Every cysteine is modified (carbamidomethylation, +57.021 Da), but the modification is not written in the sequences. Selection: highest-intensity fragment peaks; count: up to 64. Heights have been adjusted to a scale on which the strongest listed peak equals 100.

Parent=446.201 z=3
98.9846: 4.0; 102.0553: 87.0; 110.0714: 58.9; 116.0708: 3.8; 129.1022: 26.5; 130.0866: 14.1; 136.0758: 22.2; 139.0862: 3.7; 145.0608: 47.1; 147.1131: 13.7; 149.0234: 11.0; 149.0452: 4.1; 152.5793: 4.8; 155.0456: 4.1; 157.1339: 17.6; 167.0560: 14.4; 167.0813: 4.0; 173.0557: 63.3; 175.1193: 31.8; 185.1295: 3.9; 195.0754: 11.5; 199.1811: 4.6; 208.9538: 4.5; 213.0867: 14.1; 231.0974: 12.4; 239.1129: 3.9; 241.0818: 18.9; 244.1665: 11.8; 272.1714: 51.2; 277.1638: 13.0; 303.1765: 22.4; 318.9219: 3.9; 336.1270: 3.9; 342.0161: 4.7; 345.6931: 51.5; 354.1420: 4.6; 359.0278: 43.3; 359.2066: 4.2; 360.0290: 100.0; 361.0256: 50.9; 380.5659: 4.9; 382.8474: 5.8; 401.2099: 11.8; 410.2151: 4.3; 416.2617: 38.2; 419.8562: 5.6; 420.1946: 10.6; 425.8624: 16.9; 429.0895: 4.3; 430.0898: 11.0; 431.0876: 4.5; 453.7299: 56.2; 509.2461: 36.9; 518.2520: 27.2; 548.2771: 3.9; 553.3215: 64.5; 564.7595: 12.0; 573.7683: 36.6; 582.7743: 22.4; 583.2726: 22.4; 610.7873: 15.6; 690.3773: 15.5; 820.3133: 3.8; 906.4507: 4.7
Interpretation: (carb)-EEESEHHLQR [99%]
Formula: C53H81N19O22
Backbone bonds with an ion: 9 of 9
Measured neutral mass: 1335.581 Da
Stretches of unproven order: none
Peak annotations:
102.0553	Imm-E
110.0714	Imm-H
145.0608	a(1)
173.0557	b(1)
175.1193	y(1)
277.1638	y(4)^2+
303.1765	y(2)
345.6931	y(5)^2+
354.1420	internal-SEH
401.2099	y(6)-H2O^2+
410.2151	y(6)^2+
416.2617	y(3)
453.7299	y(7)^2+
509.2461	y(8)-H2O^2+
518.2520	y(8)^2+
553.3215	y(4)
573.7683	y(9)-H2O^2+
582.7743	y(9)^2+
583.2726	y(9)^2+ M+1
690.3773	y(5)
906.4507	y(7)

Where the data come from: The sample comes from Homo sapiens. Sample details: strain: U2OS; treatment: untreated; time: 0 h; extract: His10-SUMO-2 conjugate purification (denaturing). Protease: trypsin. How were the ions fragmented? By HCD.